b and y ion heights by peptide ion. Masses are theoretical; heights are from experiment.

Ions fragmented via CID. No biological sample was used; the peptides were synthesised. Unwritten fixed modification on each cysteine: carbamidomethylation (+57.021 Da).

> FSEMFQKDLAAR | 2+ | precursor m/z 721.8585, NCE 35
235.108 4 b2
246.156 6 y2
317.193 8 y3
337.203 2 y6^2+
364.150 19 b3
401.233 1 y7^2+
430.277 82 y4
449.710 2 b7^2+
474.767 16 y8^2+
495.191 12 b4
540.287 64 y9^2+
545.304 62 y5
599.284 1 b10^2+
604.808 51 y10^2+
642.259 7 b5
648.324 51 y11^2+
673.399 65 y6
770.318 7 b6
801.458 79 y7
898.413 5 b7
948.526 100 y8
1013.440 56 b8
1079.567 33 y9
1126.524 11 b9
1197.561 8 b10
1208.609 10 y10
1268.598 9 b11
1295.641 4 y11

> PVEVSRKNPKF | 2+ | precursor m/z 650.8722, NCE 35
294.181 3 y2
326.171 8 b3
391.234 13 y3
425.239 1 b4
504.285 4 b9^2+
512.271 2 b5
552.812 14 y9^2+
568.333 100 b10^2+
602.346 13 y10^2+
633.372 41 y5
668.373 3 b6
796.468 14 b7
876.505 7 y7
910.510 35 b8
975.573 6 y8
1104.616 5 y9

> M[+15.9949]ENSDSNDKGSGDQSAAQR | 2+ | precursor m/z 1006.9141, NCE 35
374.215 6 y3
391.128 6 b3
445.252 8 y4
519.196 3 b9^2+
532.284 14 y5
547.706 6 b10^2+
593.187 11 b5
660.342 100 y6
667.308 6 y13^2+
710.824 11 y14^2+
741.276 3 b14^2+
775.369 11 y7
811.854 28 y16^2+
832.391 33 y8
868.875 31 y17^2+
909.289 28 b8
919.423 14 y9
933.396 3 y18^2+
976.444 94 y10
1037.384 6 b9
1104.539 56 y11
1219.566 17 y12
1238.459 6 b12
1333.609 8 y13
1353.486 44 b13
1420.641 39 y14
1481.545 6 b14
1535.668 6 y15

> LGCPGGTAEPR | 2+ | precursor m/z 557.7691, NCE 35
175.119 4 y1
272.172 15 y2
315.664 2 y6^2+
331.143 43 b3
392.701 8 y8^2+
401.214 4 y3
428.196 4 b4
472.251 36 y4
485.218 5 b5
501.227 4 y10^2+
542.239 8 b6
573.299 3 y5
630.321 4 y6
643.287 2 b7
687.342 5 y7
714.324 3 b8
784.395 100 y8
843.367 11 b9
940.419 3 b10
1001.447 1 y10

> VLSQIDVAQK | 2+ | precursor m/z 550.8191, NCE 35
213.160 20 b2
275.171 3 y2
300.192 5 b3
346.208 12 y3
401.227 2 y7^2+
428.250 6 b4
445.277 38 y4
501.285 7 y9^2+
541.334 79 b5
560.304 27 y5
656.361 5 b6
673.388 29 y6
755.430 8 b7
801.446 13 y7
826.467 3 b8
888.479 100 y8
954.525 9 b9
1001.563 3 y9

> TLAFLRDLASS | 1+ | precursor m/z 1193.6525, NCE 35
433.245 4 b4
546.329 5 b5
648.331 8 y6
702.430 35 b6
761.415 9 y7
817.457 100 b7
908.484 12 y8
930.541 15 b8
979.521 17 y9
1001.578 28 b9
1088.610 76 b10
1092.605 10 y10